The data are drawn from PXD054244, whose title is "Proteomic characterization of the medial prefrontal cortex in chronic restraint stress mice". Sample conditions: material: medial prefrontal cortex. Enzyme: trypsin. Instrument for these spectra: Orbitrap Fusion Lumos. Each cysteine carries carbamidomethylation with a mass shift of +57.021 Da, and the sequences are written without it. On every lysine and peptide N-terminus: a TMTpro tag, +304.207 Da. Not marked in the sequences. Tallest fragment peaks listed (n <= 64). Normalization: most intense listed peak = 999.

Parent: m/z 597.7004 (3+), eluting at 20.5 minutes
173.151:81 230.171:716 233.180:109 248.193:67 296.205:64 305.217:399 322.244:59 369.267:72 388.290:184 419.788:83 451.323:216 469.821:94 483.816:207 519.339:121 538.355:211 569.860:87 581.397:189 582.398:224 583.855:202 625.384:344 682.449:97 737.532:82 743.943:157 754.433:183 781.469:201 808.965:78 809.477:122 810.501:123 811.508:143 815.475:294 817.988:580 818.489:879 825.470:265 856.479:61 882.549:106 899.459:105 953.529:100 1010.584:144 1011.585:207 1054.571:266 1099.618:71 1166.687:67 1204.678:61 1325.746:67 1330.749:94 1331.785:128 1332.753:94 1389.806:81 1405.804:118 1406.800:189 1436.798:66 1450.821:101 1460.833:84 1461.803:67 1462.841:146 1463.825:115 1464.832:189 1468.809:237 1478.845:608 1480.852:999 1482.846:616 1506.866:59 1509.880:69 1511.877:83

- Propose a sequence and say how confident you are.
  KTQAESSK
Posterior probability: 0.99

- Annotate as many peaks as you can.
  intact tag at 305.217 | b1^2 at 369.267 | b2^2 at 419.788 | y1 at 451.323 | b3^2 at 483.816 | b4^2 at 519.339 | y2 at 538.355 | b5^2 at 583.855 | y3 at 625.384 | b1 at 737.532 | y4 at 754.433 | y5 at 825.470 | y6 at 953.529 | y7 at 1054.571 | b5 at 1166.687

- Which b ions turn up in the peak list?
  b1, b2, b3, b4 and b5.

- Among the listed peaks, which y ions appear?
  y1, y2, y3, y4, y5, y6 and y7.